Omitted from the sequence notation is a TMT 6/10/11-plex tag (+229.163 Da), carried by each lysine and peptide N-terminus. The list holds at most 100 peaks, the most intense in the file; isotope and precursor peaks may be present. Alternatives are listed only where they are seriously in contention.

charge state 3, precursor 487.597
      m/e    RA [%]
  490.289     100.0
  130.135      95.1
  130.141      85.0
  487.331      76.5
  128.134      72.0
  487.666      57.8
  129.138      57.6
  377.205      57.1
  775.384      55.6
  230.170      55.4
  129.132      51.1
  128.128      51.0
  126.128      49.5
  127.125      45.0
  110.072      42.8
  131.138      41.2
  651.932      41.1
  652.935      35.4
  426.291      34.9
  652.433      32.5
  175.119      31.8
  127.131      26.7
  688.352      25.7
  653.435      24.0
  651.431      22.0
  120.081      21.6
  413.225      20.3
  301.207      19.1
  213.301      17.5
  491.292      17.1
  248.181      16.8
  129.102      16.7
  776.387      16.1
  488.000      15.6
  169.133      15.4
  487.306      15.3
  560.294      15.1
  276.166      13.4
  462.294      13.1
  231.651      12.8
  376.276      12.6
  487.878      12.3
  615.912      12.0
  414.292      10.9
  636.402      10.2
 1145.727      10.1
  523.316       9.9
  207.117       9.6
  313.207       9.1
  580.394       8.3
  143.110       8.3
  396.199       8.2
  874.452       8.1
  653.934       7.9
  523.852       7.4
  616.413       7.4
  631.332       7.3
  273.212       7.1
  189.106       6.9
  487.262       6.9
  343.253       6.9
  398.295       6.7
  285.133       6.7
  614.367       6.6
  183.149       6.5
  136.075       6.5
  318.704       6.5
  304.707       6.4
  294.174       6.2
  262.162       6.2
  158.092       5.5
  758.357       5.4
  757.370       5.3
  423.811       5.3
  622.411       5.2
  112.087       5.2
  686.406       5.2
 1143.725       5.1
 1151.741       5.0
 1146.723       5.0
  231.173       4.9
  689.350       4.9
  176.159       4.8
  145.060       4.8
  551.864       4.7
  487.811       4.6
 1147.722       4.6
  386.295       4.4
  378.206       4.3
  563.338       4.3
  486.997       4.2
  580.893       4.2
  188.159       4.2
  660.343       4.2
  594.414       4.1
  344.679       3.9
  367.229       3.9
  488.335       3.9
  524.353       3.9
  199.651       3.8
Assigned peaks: 490.289 (b2) | 130.135 (tag reporter) | 130.141 (tag reporter) | 128.134 (tag reporter) | 129.138 (tag reporter) | 377.205 (b1) | 775.384 (y7) | 230.170 (intact tag) | 129.132 (tag reporter) | 128.128 (tag reporter) | 126.128 (tag reporter) | 127.125 (tag reporter) | 110.072 (imm(H)) | 131.138 (tag reporter) | 426.291 (b2-CH4SO) | 175.119 (y1) | 127.131 (tag reporter) | 688.352 (y6) | 120.081 (imm(F)) | 413.225 (y3) | 491.292 (b2 isotope) | 776.387 (y7 isotope) | 560.294 (y4) | 276.166 (y2) | 462.294 (a2) | 207.117 (y3 2+) | 396.199 (y3-NH3) | 874.452 (y8) | 631.332 (y5) | 285.133 (FH internal) | 158.092 (y1-NH3) | 758.357 (y7-NH3) | 757.370 (y7-H2O) | 622.411 (b4-CH4SO) | 112.087 (imm(R-NH3)) | 686.406 (b4) | 231.173 (intact tag isotope) | 689.350 (y6 isotope) | 145.060 (SG internal) | 378.206 (b1 isotope) | 344.679 (y6 2+)
Leading candidate: M[+15.9949]LPVSGAFHTR
Probability: 99%
Modifications: oxidation on M1; Matched intensity: 63%; Backbone bonds with an ion: 10 of 10; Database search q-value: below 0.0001; Protein: Malonyl-CoA-acyl carrier protein transacylase, mitochondrial (MCAT, F6Z8Z2); Observed mass: 1459.769 Da

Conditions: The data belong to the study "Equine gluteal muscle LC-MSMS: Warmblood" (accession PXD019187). Organism(s): Equus caballus. Sample details: strain: Warmblood; material: gluteus medius muscle; mixed groups: myofibrillar myopathy and control horses in one TMT10 set; extract: RIPA buffer protein extract, tryptic peptides. Peptides were produced with trypsin as the protease. Recorded on Q Exactive HF.